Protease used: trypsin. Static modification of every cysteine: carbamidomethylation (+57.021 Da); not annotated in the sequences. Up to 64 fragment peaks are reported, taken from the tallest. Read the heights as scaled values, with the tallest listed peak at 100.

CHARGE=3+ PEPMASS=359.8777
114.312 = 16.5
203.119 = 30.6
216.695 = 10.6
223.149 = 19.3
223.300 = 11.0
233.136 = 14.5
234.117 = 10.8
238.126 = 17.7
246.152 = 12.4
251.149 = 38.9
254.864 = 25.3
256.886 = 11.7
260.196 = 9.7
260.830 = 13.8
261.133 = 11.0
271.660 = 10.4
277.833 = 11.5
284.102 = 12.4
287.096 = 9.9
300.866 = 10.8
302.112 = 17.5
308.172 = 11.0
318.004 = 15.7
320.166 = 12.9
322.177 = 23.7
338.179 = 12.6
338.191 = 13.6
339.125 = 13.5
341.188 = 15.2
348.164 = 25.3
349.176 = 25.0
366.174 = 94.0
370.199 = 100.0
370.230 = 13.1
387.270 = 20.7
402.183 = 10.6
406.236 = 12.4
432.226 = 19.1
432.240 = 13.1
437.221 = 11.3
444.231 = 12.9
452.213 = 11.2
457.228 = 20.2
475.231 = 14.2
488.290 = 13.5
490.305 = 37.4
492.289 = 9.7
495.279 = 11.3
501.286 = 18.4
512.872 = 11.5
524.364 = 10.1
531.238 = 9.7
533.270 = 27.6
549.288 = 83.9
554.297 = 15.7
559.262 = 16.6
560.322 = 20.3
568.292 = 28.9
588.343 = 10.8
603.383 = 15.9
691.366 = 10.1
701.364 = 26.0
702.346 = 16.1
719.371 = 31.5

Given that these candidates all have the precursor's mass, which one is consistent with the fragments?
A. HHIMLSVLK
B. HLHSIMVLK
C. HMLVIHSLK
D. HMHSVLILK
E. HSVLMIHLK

HLHSIMVLK, candidate B. Matches (b and y ions) = 2 for A, 6 for B, 1 for C, 1 for D and 3 for E.

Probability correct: 0.98
Peaks accounted for:
233.136 → b2-H2O
238.126 → b4++
251.149 → b2
260.196 → y2
338.179 → internal LHS
370.199 → b3-H2O
457.228 → b4-H2O
490.305 → y4
603.383 → y5
691.366 → a6
701.364 → b6-H2O
719.371 → b6